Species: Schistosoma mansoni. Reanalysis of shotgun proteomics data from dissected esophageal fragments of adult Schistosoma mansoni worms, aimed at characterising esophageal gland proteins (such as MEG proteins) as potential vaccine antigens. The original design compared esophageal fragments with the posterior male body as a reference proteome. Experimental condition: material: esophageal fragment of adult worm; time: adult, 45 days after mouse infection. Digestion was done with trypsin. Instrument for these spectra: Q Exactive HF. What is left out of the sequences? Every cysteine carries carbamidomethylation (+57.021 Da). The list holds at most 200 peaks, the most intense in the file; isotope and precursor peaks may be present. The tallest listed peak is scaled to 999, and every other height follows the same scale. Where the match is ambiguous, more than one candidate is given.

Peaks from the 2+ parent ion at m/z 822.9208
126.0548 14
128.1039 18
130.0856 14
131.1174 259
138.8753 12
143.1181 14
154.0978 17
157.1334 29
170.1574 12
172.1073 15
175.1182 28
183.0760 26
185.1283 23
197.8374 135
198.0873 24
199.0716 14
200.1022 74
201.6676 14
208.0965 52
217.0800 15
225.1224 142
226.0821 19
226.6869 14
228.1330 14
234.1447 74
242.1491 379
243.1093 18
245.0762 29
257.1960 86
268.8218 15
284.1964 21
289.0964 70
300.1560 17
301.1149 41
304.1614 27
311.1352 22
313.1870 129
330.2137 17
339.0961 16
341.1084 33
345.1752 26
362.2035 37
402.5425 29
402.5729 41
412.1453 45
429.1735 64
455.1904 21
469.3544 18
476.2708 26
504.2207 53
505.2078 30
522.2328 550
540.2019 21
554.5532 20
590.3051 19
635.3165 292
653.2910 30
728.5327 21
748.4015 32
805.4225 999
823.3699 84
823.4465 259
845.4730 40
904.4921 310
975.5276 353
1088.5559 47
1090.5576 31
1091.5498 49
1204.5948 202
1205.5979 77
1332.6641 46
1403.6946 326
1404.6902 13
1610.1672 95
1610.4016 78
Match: LQAQNDAVGLICQSK
Confidence: 0.99
Modified residues: only the fixed ones
Elemental formula: C68H117N21O24S
Calculated monoisotopic mass: 1643.8301 Da
Precursor error: -1.9 ppm
Share of listed intensity explained: 70%
Cleavages seen: 12 of 14
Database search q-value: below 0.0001
Protein match: 26S proteasome non-ATPase regulatory subunit 4 (O17453)
Protein positions: 26-40
Taxon: Schistosoma mansoni
Observed mass: 1643.827 Da
Order not shown by the fragments: L1-Q2, S14-K15
Identified fragments:
  234.14 y2
  362.20 y3
  522.23 y4
  635.32 y5
  748.40 y6
  805.42 y7
  904.49 y8
  975.53 y9
  1090.56 y10
  1204.59 y11
  1332.66 y12
  1403.69 y13
  242.15 b2
  313.19 b3
  130.09 y1-NH3
  345.18 y3-NH3
  504.22 y4-H2O
  505.21 y4-NH3
  225.12 b2-NH3
  653.29 b6-NH3
  172.11 int. QA-CO
  200.10 int. QA
  228.13 int. AVG
  243.11 int. QN
  284.20 int. GLI
  289.10 int. CQ
  301.11 int. NDA
  429.17 int. AQND
  1205.60 y11 iso1
  1404.69 y13 iso1